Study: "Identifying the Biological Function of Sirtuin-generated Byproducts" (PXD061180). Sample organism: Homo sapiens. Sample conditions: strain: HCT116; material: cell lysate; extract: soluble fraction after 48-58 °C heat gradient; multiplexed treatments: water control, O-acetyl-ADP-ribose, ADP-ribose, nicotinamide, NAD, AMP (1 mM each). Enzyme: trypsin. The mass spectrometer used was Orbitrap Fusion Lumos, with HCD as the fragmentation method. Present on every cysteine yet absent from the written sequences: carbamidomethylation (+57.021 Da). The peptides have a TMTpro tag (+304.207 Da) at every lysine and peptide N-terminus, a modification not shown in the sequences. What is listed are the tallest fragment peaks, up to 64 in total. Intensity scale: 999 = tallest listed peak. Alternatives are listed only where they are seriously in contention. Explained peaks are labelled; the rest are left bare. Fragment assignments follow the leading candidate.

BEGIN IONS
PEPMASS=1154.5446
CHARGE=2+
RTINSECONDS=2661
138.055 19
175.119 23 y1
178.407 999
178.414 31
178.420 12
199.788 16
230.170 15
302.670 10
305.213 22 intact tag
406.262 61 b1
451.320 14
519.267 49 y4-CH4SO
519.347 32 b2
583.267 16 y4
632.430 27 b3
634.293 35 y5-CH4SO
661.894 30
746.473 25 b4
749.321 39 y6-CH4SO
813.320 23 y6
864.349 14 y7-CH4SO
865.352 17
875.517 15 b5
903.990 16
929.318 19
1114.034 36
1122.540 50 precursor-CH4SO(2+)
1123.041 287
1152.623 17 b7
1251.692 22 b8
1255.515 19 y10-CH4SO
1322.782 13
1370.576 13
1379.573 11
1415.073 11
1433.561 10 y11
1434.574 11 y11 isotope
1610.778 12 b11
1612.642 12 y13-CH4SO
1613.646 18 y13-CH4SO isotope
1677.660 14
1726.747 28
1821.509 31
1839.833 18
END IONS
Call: TLLNENYVEDDDNM(ox)FR
Match confidence: 90%
Other possibilities: none
Mods: oxidation on M14
Chemical formula: C92[13C]7H151N23[15N]2O36S
Matched intensity: 25%
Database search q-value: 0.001
Measured neutral mass: 2307.075 Da